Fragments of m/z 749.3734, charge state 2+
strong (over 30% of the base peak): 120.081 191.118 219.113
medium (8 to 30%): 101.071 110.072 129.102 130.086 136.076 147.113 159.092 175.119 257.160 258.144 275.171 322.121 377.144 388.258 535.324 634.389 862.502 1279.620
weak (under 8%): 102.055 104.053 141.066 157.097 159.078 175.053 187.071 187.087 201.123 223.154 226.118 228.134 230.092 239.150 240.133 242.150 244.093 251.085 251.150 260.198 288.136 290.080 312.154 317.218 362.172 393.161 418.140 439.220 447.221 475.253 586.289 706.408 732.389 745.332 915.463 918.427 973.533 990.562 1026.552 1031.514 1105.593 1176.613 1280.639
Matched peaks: y1 (147.113); y2 (275.171); y3 (388.258); y4 (535.324); y5 (634.389); y7 (862.502); y8 (990.562); y9 (1105.593); y10 (1176.613); y11 (1279.620); b2 (219.113); b3 (322.121); b4 (393.161); y1-H2O (129.102); y1-NH3 (130.086); y2-H2O (257.160); y2-NH3 (258.144); y6-NH3 (732.389); y8-NH3 (973.533); a2 (191.118); int(AD-CO) (159.078); int(CA) (175.053); int(AD) (187.071); int(QL) (242.150); int(DQ) (244.093); int(FC) (251.085); int(CAD) (290.080); int(DVF) (362.172); int(CADQ) (418.140); int(LDVF) (475.253); imm(Q) (101.071); imm(F) (120.081)
Peptide call: AFCADQLDVFLQK [99%]
PTMs: none
Elemental formula: C68H104N16O20S
Monoisotopic mass: 1496.7334 Da
Share of listed intensity explained: 75%
Bonds covered: 10 of 12
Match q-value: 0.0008
Protein's organism: Homo sapiens

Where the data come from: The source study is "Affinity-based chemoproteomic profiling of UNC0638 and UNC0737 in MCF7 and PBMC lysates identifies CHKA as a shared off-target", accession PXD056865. Organism: Homo sapiens. Affinity-based chemoproteomics was used to find protein targets of the G9a/GLP inhibitor UNC0638 and its inactive control UNC0737. A biotinylated UNC0638 analogue on streptavidin beads enriched binders from MCF7 or PBMC lysates pre-incubated with DMSO, UNC0638 or UNC0737 as competitors. Sample conditions: strain: MCF7; material: whole cell lysate; extract: affinity pull-down on immobilised UNC0965 (biotinylated UNC0638). The proteins underwent trypsin digestion. Instrument: Q Exactive. Charge deconvolution was applied to those fragments whose charge was readable.